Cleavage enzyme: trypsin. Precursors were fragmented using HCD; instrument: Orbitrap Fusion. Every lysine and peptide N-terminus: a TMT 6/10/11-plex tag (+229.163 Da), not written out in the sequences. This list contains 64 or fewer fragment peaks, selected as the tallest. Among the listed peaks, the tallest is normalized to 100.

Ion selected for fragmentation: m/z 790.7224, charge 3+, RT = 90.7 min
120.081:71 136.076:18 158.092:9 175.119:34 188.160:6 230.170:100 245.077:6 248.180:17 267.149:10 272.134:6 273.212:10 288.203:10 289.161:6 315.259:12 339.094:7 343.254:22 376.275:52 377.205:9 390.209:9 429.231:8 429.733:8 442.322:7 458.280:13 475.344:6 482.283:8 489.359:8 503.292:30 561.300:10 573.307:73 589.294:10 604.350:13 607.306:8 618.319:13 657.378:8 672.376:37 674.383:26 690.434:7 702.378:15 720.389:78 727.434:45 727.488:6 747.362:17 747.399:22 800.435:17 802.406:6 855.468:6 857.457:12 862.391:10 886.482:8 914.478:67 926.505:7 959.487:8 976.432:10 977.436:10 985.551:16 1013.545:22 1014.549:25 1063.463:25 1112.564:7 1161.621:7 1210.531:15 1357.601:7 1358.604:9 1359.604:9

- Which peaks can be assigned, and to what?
  y1 +R = 175.119 | y2 +N = 289.161 | y3 +T = 390.209 | y4 +L = 503.292 | y5 +D = 618.319 | y6 +E = 747.362 | y7 +D = 862.391 | y8 +N = 976.432 | y9 +S = 1063.463 | y10 +F = 1210.531 | y11 +F = 1357.601 | b1 +L = 343.254 | b2 +D = 458.280 | b3 +D = 573.307 | b4 +V = 672.376 | b5 +Q = 800.435 | b6 +G = 857.457 | b7 +G = 914.478 | b8 +V = 1013.545 | y1-NH3 = 158.092 | y2-NH3 = 272.134 | a1 = 315.259 | a7 = 886.482 | a8 = 985.551 | internal DE = 245.077 | imm(F) = 120.081 | cleaved tag = 230.170 | y8 13C = 977.436 | b8 13C = 1014.549 | y11 13C = 1358.604 | y11 13C2 = 1359.604

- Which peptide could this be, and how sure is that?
    LDDVQGGVFFSNDEDLTNR	high, 99%